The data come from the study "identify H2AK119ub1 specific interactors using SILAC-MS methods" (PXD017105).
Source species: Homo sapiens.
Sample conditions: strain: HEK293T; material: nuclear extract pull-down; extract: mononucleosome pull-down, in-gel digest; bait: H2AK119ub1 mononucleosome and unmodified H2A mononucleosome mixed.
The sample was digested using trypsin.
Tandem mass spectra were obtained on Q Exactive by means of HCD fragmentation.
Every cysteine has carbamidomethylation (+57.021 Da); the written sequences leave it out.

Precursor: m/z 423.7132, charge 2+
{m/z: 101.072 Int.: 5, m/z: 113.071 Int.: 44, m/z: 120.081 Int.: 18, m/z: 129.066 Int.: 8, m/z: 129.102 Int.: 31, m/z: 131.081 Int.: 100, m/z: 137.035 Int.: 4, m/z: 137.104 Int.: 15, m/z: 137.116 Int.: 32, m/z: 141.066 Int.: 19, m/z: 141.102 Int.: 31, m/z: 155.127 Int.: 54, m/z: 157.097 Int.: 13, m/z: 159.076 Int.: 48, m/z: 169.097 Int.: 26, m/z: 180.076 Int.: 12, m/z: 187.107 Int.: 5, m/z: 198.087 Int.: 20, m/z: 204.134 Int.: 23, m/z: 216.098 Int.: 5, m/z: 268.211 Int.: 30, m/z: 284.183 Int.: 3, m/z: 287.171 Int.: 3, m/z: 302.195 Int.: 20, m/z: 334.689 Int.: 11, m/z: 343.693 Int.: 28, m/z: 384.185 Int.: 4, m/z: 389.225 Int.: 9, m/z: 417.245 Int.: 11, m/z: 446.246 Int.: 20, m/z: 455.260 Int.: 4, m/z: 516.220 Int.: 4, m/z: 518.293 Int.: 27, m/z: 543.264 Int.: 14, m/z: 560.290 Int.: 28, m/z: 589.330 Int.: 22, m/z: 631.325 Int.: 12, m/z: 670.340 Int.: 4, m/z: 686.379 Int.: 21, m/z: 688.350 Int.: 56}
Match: GTGANGSFK[+8.0142], 99%
Monoisotopic mass: 845.4123 Da; Mass error: -0.5 ppm; Matched intensity: 56%; Bond coverage: 7 of 8; Protein match: Histone H1.10 (H1-10, Q92522); Location: 107-115; Stretches of unproven order: G1-T2
Interpreted peaks:
{m/z: 101.072 Int.: 5 (GA-CO internal), m/z: 113.071 Int.: 44 (none), m/z: 120.081 Int.: 18 (F immonium), m/z: 129.066 Int.: 8 (GA internal), m/z: 129.102 Int.: 31 (none), m/z: 131.081 Int.: 100 (a2), m/z: 137.035 Int.: 4 (none), m/z: 137.104 Int.: 15 (none), m/z: 137.116 Int.: 32 (y1-H2O), m/z: 141.066 Int.: 19 (b2-H2O), m/z: 141.102 Int.: 31 (none), m/z: 155.127 Int.: 54 (y1), m/z: 157.097 Int.: 13 (none), m/z: 159.076 Int.: 48 (b2), m/z: 169.097 Int.: 26 (none), m/z: 180.076 Int.: 12 (none), m/z: 187.107 Int.: 5 (none), m/z: 198.087 Int.: 20 (b3-H2O), m/z: 204.134 Int.: 23 (none), m/z: 216.098 Int.: 5 (b3), m/z: 268.211 Int.: 30 (none), m/z: 284.183 Int.: 3 (y2-H2O), m/z: 287.171 Int.: 3 (none), m/z: 302.195 Int.: 20 (y2), m/z: 334.689 Int.: 11 (none), m/z: 343.693 Int.: 28 (none), m/z: 384.185 Int.: 4 (none), m/z: 389.225 Int.: 9 (y3), m/z: 417.245 Int.: 11 (none), m/z: 446.246 Int.: 20 (y4), m/z: 455.260 Int.: 4 (none), m/z: 516.220 Int.: 4 (none), m/z: 518.293 Int.: 27 (none), m/z: 543.264 Int.: 14 (y5-NH3), m/z: 560.290 Int.: 28 (y5), m/z: 589.330 Int.: 22 (none), m/z: 631.325 Int.: 12 (y6), m/z: 670.340 Int.: 4 (y7-H2O), m/z: 686.379 Int.: 21 (none), m/z: 688.350 Int.: 56 (y7)}